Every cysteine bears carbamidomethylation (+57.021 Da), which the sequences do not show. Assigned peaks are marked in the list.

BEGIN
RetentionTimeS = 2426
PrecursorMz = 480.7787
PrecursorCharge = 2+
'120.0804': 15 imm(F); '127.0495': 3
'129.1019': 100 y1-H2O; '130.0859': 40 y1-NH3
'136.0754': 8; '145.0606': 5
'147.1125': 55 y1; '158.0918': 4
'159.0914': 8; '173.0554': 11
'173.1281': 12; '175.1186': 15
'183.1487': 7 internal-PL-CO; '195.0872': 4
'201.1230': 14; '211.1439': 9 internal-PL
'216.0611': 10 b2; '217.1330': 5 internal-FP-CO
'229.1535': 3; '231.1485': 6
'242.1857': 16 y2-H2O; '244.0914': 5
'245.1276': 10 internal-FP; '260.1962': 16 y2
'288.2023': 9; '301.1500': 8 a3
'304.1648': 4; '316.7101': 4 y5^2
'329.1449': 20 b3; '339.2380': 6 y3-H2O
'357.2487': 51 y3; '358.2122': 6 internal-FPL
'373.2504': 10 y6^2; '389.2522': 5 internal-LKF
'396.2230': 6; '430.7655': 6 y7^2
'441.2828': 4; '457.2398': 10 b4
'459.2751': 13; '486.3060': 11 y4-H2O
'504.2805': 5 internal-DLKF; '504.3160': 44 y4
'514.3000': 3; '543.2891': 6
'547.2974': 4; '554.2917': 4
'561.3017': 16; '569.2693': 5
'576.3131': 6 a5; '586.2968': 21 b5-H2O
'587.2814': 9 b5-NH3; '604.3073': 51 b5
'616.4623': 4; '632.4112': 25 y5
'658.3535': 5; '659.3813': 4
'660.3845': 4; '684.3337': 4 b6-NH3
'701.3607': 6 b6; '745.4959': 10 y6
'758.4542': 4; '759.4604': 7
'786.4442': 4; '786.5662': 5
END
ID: (carb)-GDLKFPLK - 0.99
Mods: carbamylation on the N-terminus
Elemental formula: C45H73N11O12
Error: -1.2 ppm
Protein match: NBAS subunit of NRZ tethering complex (NBAS, A2RRP1)
Order taken from the database: none

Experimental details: This one is from Homo sapiens. Sample details: clinical group: histologically normal; time: fetal; material: testis; extract: basic reversed-phase peptide fractionation; method: basic reversed-phase fractionation, LTQ Orbitrap Elite; fraction: 08. Proteolysis: trypsin. How were the ions fragmented? By HCD.